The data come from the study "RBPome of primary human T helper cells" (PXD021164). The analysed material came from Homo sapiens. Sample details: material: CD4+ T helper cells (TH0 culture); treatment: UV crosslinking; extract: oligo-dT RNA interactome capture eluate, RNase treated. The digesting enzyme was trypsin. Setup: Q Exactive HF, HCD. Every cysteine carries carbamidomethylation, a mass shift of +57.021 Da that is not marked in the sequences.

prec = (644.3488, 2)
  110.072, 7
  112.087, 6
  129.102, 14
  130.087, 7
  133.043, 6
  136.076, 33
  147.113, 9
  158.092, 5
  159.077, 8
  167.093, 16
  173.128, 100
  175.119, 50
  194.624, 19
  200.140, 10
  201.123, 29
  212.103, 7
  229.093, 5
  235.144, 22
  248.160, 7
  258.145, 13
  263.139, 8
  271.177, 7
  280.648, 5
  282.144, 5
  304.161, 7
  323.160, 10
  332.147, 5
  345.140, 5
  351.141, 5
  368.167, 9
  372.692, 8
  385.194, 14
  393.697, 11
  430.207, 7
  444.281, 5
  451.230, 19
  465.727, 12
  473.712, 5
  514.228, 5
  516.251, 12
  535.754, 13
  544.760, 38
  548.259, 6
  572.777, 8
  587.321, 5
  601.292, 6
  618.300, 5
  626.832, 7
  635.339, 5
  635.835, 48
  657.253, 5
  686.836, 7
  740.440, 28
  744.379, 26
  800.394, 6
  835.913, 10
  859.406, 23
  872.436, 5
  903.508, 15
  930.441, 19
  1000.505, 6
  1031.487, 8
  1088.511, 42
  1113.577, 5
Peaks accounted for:
112.087 immonium R-NH3
136.076 immonium Y
158.092 y1-NH3
175.119 y1
229.093 b2
271.177 y2-NH3
323.160 b5(2+)
368.167 b3-NH3
385.194 b3
548.259 b4
587.321 y9(2+)
635.339 prec-H2O(2+)
635.835 prec-NH3(2+)
740.440 y6
872.436 b7
903.508 y7
1000.505 b8
1113.577 b9
Likeliest peptide: NNRYPNLQLR [secure, 99%]
Molecular formula: C55H90N20O16
Mass error: -1.0 ppm
Matched intensity: 30%
Bond coverage: 8 of 9
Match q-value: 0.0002
Source protein: Pumilio homolog 1 (PUM1, Q14671)
Position in protein: 838-847
Organism: Homo sapiens
Measured neutral mass: 1286.683 Da